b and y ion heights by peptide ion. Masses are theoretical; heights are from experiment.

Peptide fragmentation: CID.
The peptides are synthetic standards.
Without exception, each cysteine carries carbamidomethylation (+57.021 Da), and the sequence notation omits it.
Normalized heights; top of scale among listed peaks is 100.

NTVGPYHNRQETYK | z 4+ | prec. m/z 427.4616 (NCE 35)
147.113, 11 y1
206.116, 3 y3^2+
216.098, 77 b2
275.480, 2 y6^3+
310.176, 3 y2
313.495, 8 y7^3+
315.166, 23 b3
334.666, 7 y5^2+
347.174, 2 b9^3+
359.181, 48 y8^3+
372.188, 17 b4
385.185, 8 b7^2+
389.860, 10 b10^3+
411.224, 14 y3
442.206, 5 b8^2+
445.886, 75 y10^3+
469.241, 5 b5
469.738, 90 y7^2+
520.257, 58 b9^2+
520.911, 58 b13^3+
531.599, 74 y13^3+
538.268, 65 y8^2+
540.266, 15 y4
584.286, 14 b10^2+
619.799, 8 y9^2+
668.325, 36 y5
668.326, 36 y10^2+
696.836, 100 y11^2+
699.331, 5 b12^2+
746.371, 1 y12^2+
769.363, 1 b7
883.406, 1 b8
938.469, 1 y7
1039.507, 1 b9
1075.528, 1 y8
1238.591, 1 y9

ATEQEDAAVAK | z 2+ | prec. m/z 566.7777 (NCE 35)
173.092, 9 b2
218.150, 54 y2
230.150, 1 y5^2+
287.663, 1 y6^2+
302.135, 7 b3
317.218, 37 y3
352.185, 3 y7^2+
388.255, 36 y4
416.214, 7 y8^2+
430.193, 15 b4
459.293, 29 y5
480.735, 80 y9^2+
531.259, 40 y10^2+
559.236, 13 b5
574.320, 52 y6
674.263, 8 b6
703.362, 100 y7
745.300, 9 b7
816.337, 16 b8
831.421, 90 y8
915.405, 42 b9
960.463, 51 y9
986.443, 15 b10
1061.511, 1 y10

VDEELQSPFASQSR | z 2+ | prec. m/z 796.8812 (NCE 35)
262.151, 6 y2
344.145, 3 b3
390.210, 6 y3
440.220, 1 y8^2+
473.188, 10 b4
477.242, 28 y4
504.249, 1 y9^2+
548.279, 15 y5
560.791, 2 y10^2+
586.272, 20 b5
625.312, 4 y11^2+
689.833, 9 y12^2+
695.347, 3 y6
714.330, 57 b6
747.347, 4 y13^2+
792.400, 37 y7
801.362, 1 b7
879.432, 100 y8
898.415, 1 b8
1007.490, 38 y9
1045.484, 11 b9
1116.521, 18 b10
1120.575, 16 y10
1203.553, 7 b11
1249.617, 3 y11
1331.611, 2 b12
1378.660, 1 y12
1418.643, 3 b13

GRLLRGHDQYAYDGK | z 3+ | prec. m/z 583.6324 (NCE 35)
204.134, 7 y2
214.130, 1 b2
277.134, 1 y5^2+
298.703, 1 b5^2+
319.161, 1 y3
327.214, 1 b3
358.666, 1 y6^2+
395.743, 2 b7^2+
440.298, 1 b4
453.257, 21 b8^2+
482.225, 1 y4
517.286, 2 b9^2+
553.262, 2 y5
596.399, 1 b5
598.818, 2 b10^2+
634.336, 6 b11^2+
653.421, 1 b6
655.300, 1 y11^2+
711.842, 1 y12^2+
715.868, 7 b12^2+
716.325, 7 y6
768.384, 2 y13^2+
773.381, 100 b13^2+
790.479, 1 b7
801.892, 11 b14^2+
844.384, 3 y7
846.434, 1 y14^2+
905.506, 2 b8
959.411, 1 y8
1153.491, 1 y10

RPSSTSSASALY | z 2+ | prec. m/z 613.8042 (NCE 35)
182.081, 1 y1
254.161, 1 b2
295.165, 7 y2
341.193, 1 b3
366.202, 1 y3
428.225, 1 b4
431.207, 1 b9^2+
453.234, 2 y4
466.725, 18 b10^2+
523.267, 100 b11^2+
529.273, 1 b5
698.336, 1 y7
703.337, 1 b7
774.374, 3 b8
799.383, 1 y8
861.406, 3 b9
886.415, 1 y9
932.443, 24 b10
973.447, 1 y10
1045.527, 5 b11

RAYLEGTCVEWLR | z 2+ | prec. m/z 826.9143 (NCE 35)
288.203, 3 y2
345.682, 1 b6^2+
391.209, 3 b3
396.206, 2 b7^2+
474.282, 45 y3
476.221, 6 b8^2+
482.239, 1 y7^2+
504.293, 8 b4
525.755, 1 b9^2+
575.271, 1 y9^2+
590.277, 1 b10^2+
603.325, 4 y4
631.814, 1 y10^2+
633.336, 47 b5
683.316, 8 b11^2+
690.357, 4 b6
702.393, 6 y5
713.345, 1 y11^2+
739.858, 4 b12^2+
791.405, 6 b7
862.424, 7 y6
951.435, 9 b8
963.472, 5 y7
1020.493, 80 y8
1050.504, 16 b9
1149.536, 16 y9
1179.546, 100 b10
1262.620, 10 y10
1365.626, 16 b11
1425.683, 18 y11
1478.710, 25 b12
1496.720, 22 y12

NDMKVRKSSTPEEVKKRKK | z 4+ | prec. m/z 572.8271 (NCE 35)
229.838, 5 y5^3+
230.077, 5 b2
262.861, 1 y6^3+
280.206, 1 y4^2+
320.508, 3 b8^3+
344.253, 5 y5^2+
361.118, 5 b3
372.695, 2 b6^2+
381.240, 1 y9^3+
393.787, 25 y6^2+
415.552, 1 b11^3+
431.309, 4 y3
436.742, 6 b7^2+
443.933, 2 y11^3+
458.309, 16 y7^2+
458.566, 16 b12^3+
480.258, 2 b8^2+
489.213, 2 b4
501.580, 4 b13^3+
515.642, 73 y13^3+
523.774, 3 b9^2+
534.603, 4 b14^3+
559.404, 46 y4
577.302, 1 b15^3+
588.281, 2 b5
600.699, 25 y15^3+
620.000, 4 b16^3+
621.880, 4 y10^2+
622.824, 4 b11^2+
643.397, 38 y16^3+
665.396, 12 y11^2+
672.034, 3 b17^3+
687.077, 100 y17^3+
687.346, 100 b12^2+
687.499, 100 y5
708.912, 29 y12^2+
714.732, 52 b18^3+
725.419, 17 y18^3+
744.382, 4 b6
751.867, 32 b13^2+
772.960, 4 y13^2+
786.567, 1 y6
801.401, 9 b14^2+
865.449, 2 b15^2+
900.544, 1 y15^2+
915.610, 1 y7
1007.547, 1 b17^2+
1044.652, 1 y8
1141.705, 1 y9
1147.589, 1 b10

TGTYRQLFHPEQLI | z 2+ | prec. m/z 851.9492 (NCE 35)
245.186, 1 y2
260.124, 1 b3
373.245, 2 y3
410.719, 1 b7^2+
423.187, 1 b4
442.237, 1 y7^2+
484.253, 1 b8^2+
502.287, 1 y4
552.783, 3 b9^2+
579.289, 2 b5
599.340, 32 y5
601.309, 1 b10^2+
640.859, 1 y10^2+
665.831, 15 b11^2+
707.347, 2 b6
722.391, 2 y11^2+
729.860, 51 b12^2+
736.399, 10 y6
772.915, 13 y12^2+
786.402, 37 b13^2+
801.425, 1 y13^2+
820.431, 27 b7
883.467, 4 y7
967.500, 28 b8
996.551, 2 y8
1104.558, 100 b9
1124.610, 1 y9
1201.611, 1 b10
1280.711, 1 y10
1330.654, 4 b11
1443.774, 1 y11

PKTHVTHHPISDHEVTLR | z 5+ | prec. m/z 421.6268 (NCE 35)
155.425, 1 b4^3+
164.105, 1 b3^2+
175.119, 4 y1
195.129, 1 y3^2+
222.131, 1 b6^3+
226.155, 1 b2
232.634, 2 b4^2+
244.663, 1 y4^2+
282.169, 5 b5^2+
288.203, 4 y2
309.184, 2 y5^2+
313.503, 5 b8^3+
327.203, 1 b3
332.692, 1 b6^2+
345.854, 1 b9^3+
357.193, 1 y9^3+
377.714, 5 y6^2+
383.549, 15 b10^3+
389.544, 100 y10^3+
401.222, 15 b7^2+
412.560, 7 b11^3+
435.227, 6 y7^2+
435.230, 6 y11^3+
450.902, 2 b12^3+
464.262, 4 b4
469.751, 22 b8^2+
478.743, 11 y8^2+
480.916, 6 y12^3+
488.319, 16 y4
496.588, 17 b13^3+
514.599, 14 y13^3+
518.278, 1 b9^2+
535.285, 6 y9^2+
547.622, 8 y14^3+
563.330, 2 b5
572.625, 1 b15^3+
574.820, 3 b10^2+
583.812, 15 y10^2+
593.308, 1 y15^3+
606.308, 1 b16^3+
617.362, 6 y5
618.336, 3 b11^2+
626.990, 1 y16^3+
644.003, 1 b17^3+
652.341, 2 y11^2+
664.378, 1 b6
675.849, 7 b12^2+
720.871, 1 y12^2+
744.379, 1 b13^2+
754.421, 1 y6
801.437, 2 b7
869.448, 1 y7
938.495, 1 b8
956.480, 1 y8
1069.564, 1 y9
1166.616, 1 y10

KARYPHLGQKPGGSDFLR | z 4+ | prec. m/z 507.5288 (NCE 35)
175.119, 5 y1
200.139, 1 b2
206.124, 1 b5^3+
251.810, 1 b6^3+
260.156, 1 b4^2+
288.203, 3 y2
289.505, 1 b7^3+
308.512, 2 b8^3+
308.682, 2 b5^2+
319.169, 1 y5^2+
326.179, 1 y9^3+
347.680, 2 y6^2+
351.198, 1 b9^3+
356.240, 2 b3
368.865, 28 y10^3+
376.190, 1 y7^2+
377.211, 43 b6^2+
387.872, 1 y11^3+
424.717, 57 y8^2+
426.247, 15 b11^3+
433.753, 38 b7^2+
435.271, 27 y3
445.254, 6 b12^3+
462.264, 9 b8^2+
464.262, 3 b13^3+
471.253, 10 y13^3+
488.764, 11 y9^2+
493.272, 12 b14^3+
519.304, 4 b4
526.293, 34 b9^2+
531.615, 18 b15^3+
550.298, 6 y4
581.304, 46 y11^2+
590.341, 27 b10^2+
609.992, 10 y16^3+
616.357, 5 b5
618.332, 10 b17^3+
633.671, 80 y17^3+
637.846, 100 y12^2+
638.867, 24 b11^2+
667.378, 3 b12^2+
694.352, 10 y6
695.889, 8 b13^2+
706.376, 8 y13^2+
739.405, 1 b14^2+
751.373, 15 y7
753.415, 6 b6
754.902, 4 y14^2+
796.918, 1 b15^2+
836.434, 1 y15^2+
848.426, 52 y8
866.500, 1 b7
870.452, 2 b16^2+
923.521, 1 b8
976.521, 2 y9
1051.580, 2 b9
1104.580, 1 y10
1161.601, 1 y11
1179.675, 1 b10
1274.685, 1 y12
1333.749, 1 b12

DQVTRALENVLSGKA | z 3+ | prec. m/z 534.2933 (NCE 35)
181.605, 1 y4^2+
287.682, 1 y6^2+
300.659, 1 b5^2+
344.703, 2 y7^2+
392.719, 1 b7^2+
475.287, 100 y5
501.285, 2 y10^2+
574.356, 8 y6
579.336, 4 y11^2+
600.310, 3 b5
620.338, 25 b11^2+
663.854, 17 b12^2+
671.347, 23 b6
679.394, 90 y13^2+
688.399, 16 y7
692.365, 3 b13^2+
743.423, 1 y14^2+
756.412, 21 b14^2+
784.431, 8 b7
817.441, 13 y8
913.474, 6 b8
930.525, 1 y9
1001.563, 1 y10
1027.517, 5 b9
1126.585, 3 b10
1239.669, 1 b11
1258.711, 1 y12
1326.701, 1 b12
1383.723, 1 b13

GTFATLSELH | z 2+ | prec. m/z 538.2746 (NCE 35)
156.077, 2 y1
159.076, 2 b2
269.161, 11 y2
299.663, 1 y5^2+
306.145, 9 b3
350.187, 2 y6^2+
377.182, 32 b4
385.706, 1 y7^2+
398.203, 32 y3
459.240, 56 y8^2+
478.230, 24 b5
485.235, 100 y4
509.764, 1 y9^2+
591.314, 42 b6
598.320, 58 y5
678.346, 20 b7
699.367, 91 y6
770.404, 37 y7
807.388, 5 b8
917.473, 16 y8
920.472, 8 b9

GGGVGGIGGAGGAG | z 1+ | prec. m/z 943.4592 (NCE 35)
271.140, 1 b4
328.162, 1 b5
332.156, 1 y5
385.183, 3 b6
389.178, 3 y6
446.199, 43 y7
498.267, 8 b7
555.289, 5 b8
559.283, 13 y8
612.310, 4 b9
616.305, 20 y9
673.326, 65 y10
683.347, 30 b10
740.369, 15 b11
772.395, 11 y11
797.390, 24 b12
829.416, 31 y12
868.427, 100 b13
886.438, 2 y13